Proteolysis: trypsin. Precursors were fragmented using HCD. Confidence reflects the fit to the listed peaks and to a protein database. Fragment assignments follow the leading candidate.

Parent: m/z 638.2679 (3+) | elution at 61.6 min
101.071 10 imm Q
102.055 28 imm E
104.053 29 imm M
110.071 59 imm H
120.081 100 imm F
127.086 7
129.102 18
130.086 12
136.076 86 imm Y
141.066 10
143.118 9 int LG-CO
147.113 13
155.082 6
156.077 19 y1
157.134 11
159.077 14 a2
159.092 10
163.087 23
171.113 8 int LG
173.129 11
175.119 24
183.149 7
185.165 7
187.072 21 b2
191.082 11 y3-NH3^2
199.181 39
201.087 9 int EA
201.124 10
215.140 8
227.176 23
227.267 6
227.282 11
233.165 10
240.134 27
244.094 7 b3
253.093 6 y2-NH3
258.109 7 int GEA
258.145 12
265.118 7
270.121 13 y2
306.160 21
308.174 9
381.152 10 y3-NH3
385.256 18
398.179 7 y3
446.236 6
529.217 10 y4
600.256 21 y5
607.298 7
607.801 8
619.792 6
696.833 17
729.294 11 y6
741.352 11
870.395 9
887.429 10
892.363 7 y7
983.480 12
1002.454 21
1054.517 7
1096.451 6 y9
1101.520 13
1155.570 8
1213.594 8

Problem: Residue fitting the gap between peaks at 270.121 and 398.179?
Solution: The spacing of 128.058 matches glutamine (Q), whose residue mass is 128.059.

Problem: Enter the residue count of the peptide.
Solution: 17 residues long.

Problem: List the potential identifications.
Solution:
  GEGEAEMLGFYEAMQNH - very high

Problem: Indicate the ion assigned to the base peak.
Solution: The ion imm F gives the peak at m/z 120.081; it corresponds to the immonium ion of phenylalanine.

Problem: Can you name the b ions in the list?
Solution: b2 and b3.